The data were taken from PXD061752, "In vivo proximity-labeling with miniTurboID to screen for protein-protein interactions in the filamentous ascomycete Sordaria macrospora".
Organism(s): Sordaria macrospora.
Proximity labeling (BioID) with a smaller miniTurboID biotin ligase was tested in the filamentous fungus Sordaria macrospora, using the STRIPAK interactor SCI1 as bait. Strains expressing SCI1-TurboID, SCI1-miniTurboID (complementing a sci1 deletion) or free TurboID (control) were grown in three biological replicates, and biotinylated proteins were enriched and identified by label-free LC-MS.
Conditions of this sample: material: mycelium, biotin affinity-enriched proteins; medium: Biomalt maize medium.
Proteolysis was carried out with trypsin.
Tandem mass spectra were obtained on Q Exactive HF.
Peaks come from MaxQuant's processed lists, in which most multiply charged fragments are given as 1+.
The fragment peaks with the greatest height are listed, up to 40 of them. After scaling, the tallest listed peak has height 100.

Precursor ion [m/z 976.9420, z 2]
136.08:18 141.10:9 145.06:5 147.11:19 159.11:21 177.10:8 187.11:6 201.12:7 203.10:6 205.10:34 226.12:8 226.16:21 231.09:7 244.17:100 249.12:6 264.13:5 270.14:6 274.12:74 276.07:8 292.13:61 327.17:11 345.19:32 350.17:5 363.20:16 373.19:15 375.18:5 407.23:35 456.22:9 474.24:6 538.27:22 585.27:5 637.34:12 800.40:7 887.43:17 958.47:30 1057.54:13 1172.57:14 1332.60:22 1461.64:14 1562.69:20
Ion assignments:
* 147.11 = y1 +K
* 244.17 = y2 +P
* 407.23 = y3 +Y
* 538.27 = y4 +M
* 637.34 = y5 +V
* 800.40 = y6 +Y
* 887.43 = y7 +S
* 958.47 = y8 +A
* 1057.54 = y9 +V
* 1172.57 = y10 +D
* 1332.60 = y11 +C(cam)
* 1461.64 = y12 +E
* 1562.69 = y13 +T
* 205.10 = b2 +FG
* 292.13 = b3 +S
* 226.16 = y2-H2O
* 274.12 = b3-H2O
* 373.19 = b4-H2O
* 474.24 = b5-H2O
* 177.10 = a2
* 264.13 = a3
* 145.06 = GS internal
* 159.11 = SV-CO internal
* 187.11 = SV internal
* 201.12 = VT internal
* 276.07 = C(cam)D internal
* 350.17 = SYV internal
* 136.08 = Y immonium
Peptide: FGSVTEC(cam)DVASYVMYPK (high)
Modified residues: carbamidomethylation on C7; Molecular formula: C87H129N19O28S2; Error: -0.1 ppm; Explained intensity: 84%; Bond coverage: 15 of 16; Protein: Pyruvate carboxylase (SMACR_05967, A0A8S8ZUM7); Organism: Sordaria macrospora